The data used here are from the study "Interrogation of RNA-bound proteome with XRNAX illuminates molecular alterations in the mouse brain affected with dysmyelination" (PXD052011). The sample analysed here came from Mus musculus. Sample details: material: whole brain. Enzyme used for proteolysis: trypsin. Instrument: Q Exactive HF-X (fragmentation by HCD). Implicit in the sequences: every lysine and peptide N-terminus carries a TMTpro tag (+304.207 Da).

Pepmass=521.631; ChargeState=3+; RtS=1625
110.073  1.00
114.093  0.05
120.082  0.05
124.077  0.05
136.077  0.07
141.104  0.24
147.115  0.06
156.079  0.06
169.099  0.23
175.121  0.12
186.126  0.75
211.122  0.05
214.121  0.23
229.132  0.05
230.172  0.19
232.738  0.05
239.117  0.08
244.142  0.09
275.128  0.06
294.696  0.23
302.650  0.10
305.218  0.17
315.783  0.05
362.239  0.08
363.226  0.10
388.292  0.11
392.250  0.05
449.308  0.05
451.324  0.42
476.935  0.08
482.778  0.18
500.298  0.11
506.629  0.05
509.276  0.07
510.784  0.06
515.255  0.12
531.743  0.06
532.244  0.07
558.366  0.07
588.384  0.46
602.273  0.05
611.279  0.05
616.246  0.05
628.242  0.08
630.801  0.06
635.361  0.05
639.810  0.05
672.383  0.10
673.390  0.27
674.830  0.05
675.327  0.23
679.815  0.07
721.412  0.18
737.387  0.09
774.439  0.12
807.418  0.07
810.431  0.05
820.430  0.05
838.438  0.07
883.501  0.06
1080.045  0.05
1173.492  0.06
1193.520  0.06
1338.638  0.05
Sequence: GM[+15.9949]LDTHHK
Est. probability: 99%
Modifications: oxidation on M2 | Cleavages seen: 6 of 7 | From protein: Eukaryotic translation initiation factor 5 (Eif5, P59325) | Location: 129-136 | Organism: Mus musculus
Peak identities: 110.07 imm H, 588.38 y2, 451.32 y1, 673.39 b4-CH4SO, 294.70 y2^2+, 305.22 whole tag, 774.44 b5-CH4SO, 500.30 parent-CH4SO^3+, 363.23 y3^2+, 737.39 b4, 362.24 b1, 558.37 b3-CH4SO, 509.28 b2, 838.44 b5, 820.43 b5-H2O